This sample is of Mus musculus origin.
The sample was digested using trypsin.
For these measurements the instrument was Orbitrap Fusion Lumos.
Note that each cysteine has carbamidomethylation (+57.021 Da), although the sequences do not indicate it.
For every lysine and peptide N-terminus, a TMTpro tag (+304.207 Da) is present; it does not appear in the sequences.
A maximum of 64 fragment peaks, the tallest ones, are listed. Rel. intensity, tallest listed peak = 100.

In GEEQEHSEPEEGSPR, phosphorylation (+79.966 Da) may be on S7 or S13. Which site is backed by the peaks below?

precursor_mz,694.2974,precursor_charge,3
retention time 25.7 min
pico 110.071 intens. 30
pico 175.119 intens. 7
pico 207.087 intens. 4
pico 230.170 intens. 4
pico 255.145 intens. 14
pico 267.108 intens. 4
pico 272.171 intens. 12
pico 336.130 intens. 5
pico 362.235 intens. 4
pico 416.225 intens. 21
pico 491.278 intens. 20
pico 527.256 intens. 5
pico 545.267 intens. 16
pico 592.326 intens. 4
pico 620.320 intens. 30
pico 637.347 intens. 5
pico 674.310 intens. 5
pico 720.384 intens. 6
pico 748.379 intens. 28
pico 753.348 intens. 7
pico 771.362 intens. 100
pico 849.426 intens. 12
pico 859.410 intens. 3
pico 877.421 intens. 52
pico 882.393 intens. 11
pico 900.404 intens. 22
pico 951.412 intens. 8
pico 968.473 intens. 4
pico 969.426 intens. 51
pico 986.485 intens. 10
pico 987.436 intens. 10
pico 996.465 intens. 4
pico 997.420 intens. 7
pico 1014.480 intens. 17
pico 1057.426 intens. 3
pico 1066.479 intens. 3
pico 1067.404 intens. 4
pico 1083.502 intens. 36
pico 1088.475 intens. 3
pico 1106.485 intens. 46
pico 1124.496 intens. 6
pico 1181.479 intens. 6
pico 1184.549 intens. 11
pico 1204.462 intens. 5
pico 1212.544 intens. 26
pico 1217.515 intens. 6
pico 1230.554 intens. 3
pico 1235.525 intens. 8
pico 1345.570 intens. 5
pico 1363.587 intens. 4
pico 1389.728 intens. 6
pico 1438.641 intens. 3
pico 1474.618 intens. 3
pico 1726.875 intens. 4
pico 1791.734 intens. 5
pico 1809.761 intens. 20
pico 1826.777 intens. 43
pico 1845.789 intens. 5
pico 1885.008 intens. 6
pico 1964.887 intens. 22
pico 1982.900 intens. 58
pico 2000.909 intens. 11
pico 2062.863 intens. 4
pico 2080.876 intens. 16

Modified at S7: GEEQEHS[+79.9663]EPEEGSPR. S7, not S13, is consistent with y4 at 416.225, y7 at 771.362 and y8 at 900.404.

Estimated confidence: 99%
Assignments:
| m/z | ion |
|---|---|
| 175.119 | y1 |
| 272.171 | y2 |
| 416.225 | y4 |
| 545.267 | y5 |
| 674.310 | y6 |
| 771.362 | y7 |
| 900.404 | y8 |
| 1067.404 | y9 |
| 1204.462 | y10 |
| 362.235 | b1 |
| 491.278 | b2 |
| 620.320 | b3 |
| 748.379 | b4 |
| 877.421 | b5 |
| 1014.480 | b6 |
| 1181.479 | b7 |
| 255.145 | y2-NH3 |
| 527.256 | y5-H2O |
| 753.348 | y7-H2O |
| 882.393 | y8-H2O |
| 969.426 | y9-H3PO4 |
| 1106.485 | y10-H3PO4 |
| 1235.525 | y11-H3PO4 |
| 1363.587 | y12-H3PO4 |
| 859.410 | b5-H2O |
| 996.465 | b6-H2O |
| 1083.502 | b7-H3PO4 |
| 1212.544 | b8-H3PO4 |
| 1438.641 | b10-H3PO4 |
| 592.326 | a3 |
| 720.384 | a4 |
| 849.426 | a5 |
| 986.485 | a6 |
| 2080.876 | precursor |
| 267.108 | internal EH |
| 110.071 | H immonium |